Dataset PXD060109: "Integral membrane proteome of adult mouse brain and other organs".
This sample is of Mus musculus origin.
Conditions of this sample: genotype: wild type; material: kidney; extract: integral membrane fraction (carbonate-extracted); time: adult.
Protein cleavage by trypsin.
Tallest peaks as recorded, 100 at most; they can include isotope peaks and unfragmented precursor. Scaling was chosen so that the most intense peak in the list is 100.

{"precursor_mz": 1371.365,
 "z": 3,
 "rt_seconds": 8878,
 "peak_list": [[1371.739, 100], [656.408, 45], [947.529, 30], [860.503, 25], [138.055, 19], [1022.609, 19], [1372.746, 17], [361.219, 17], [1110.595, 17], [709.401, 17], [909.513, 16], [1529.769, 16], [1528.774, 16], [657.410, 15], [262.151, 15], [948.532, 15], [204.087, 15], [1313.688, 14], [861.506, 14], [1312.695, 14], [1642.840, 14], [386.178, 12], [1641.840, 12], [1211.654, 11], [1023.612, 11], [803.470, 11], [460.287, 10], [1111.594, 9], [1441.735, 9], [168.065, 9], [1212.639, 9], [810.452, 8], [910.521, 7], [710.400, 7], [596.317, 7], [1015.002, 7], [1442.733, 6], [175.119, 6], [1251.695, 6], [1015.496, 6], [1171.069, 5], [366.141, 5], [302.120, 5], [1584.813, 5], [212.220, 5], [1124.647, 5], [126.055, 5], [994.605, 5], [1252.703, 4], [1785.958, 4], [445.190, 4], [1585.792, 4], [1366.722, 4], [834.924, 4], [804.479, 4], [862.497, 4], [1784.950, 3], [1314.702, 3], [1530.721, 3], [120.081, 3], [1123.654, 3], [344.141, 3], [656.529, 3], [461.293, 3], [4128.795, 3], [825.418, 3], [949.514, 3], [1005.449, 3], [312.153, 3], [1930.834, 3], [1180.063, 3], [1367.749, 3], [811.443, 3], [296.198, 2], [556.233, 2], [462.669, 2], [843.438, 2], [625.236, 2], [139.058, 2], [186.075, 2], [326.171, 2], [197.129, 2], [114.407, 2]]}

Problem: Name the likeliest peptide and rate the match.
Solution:
  RNDPLLTVLTQDSMTVEDVETIISETTYSGFPVVVSR [confident]

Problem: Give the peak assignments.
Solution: y6 656.408; y9 947.529; y8 860.503; b9 1022.609; y3 361.219; y10 1110.595; b6 709.401; b8 909.513; y14 isotope 1529.769; y14 1528.774; y6 isotope 657.410; y2 262.151; y9 isotope 948.532; y12 isotope 1313.688; y8 isotope 861.506; y12 1312.695; y30-H2O(2+) 1642.840; b3 386.178; y15 1641.840; y11 1211.654; b9 isotope 1023.612; y7 803.470; y4 460.287; y10 isotope 1111.594; y13 1441.735; b7 810.452; b8 isotope 910.521; b6 isotope 710.400; b5 596.317; b18(2+) 1015.002; y13 isotope 1442.733; y1 175.119; b11 1251.695; b18(2+) isotope 1015.496; b21-NH3(2+) 1171.069; b14 1584.813; a9 994.605; b11 isotope 1252.703; b16 isotope 1785.958; int. TVED 445.190; b12 1366.722; b15-NH3(2+) 834.924; y7 isotope 804.479; b16 1784.950; y12 2nd isotope 1314.702; imm. F 120.081; b10 1123.654; y4 isotope 461.293; int. PVV 296.198; b15(2+) 843.438; int. DPL 326.171; int. PV 197.129

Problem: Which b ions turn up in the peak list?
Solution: b3, b5, b6, b7, b8, b9, b10, b11, b12, b14, b15, b16 and b18.

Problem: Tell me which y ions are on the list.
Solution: y1, y2, y3, y4, y6, y7, y8, y9, y10, y11, y12, y13, y14 and y15.

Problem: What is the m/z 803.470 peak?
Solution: That's y7 at m/z 803.470, in other words the last 7 residues (FPVVVSR), charge 1+.

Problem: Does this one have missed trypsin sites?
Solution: 1 altogether: after R1.